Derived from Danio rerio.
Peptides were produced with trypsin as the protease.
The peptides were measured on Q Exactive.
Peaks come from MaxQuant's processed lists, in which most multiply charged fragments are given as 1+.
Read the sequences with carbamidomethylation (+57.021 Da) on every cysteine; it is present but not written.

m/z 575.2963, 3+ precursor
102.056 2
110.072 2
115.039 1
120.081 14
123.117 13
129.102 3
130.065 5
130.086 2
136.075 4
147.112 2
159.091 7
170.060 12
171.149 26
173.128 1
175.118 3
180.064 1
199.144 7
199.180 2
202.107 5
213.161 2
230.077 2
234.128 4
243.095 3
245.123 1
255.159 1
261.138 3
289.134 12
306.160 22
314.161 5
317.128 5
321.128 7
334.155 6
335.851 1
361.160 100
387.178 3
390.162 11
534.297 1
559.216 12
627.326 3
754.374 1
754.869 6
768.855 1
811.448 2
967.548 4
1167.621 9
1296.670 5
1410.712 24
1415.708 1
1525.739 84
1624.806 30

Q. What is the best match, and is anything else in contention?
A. VVDNEAERLAAFFSR
Probability: 99%
Could also be: nothing close

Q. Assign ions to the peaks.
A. {"immonium E": 102.056, "immonium F": 120.081, "a2": 171.149, "y1": 175.118, "b2": 199.144, "int. DN": 230.077, "y2-NH3": 245.123, "y5": 627.326, "y13-H2O^2": 754.374, "y7": 811.448, "y8": 967.548, "y10": 1167.621, "y11": 1296.670, "y12": 1410.712, "y13": 1525.739, "y14": 1624.806}

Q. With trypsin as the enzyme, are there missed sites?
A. 1 in total, after R8.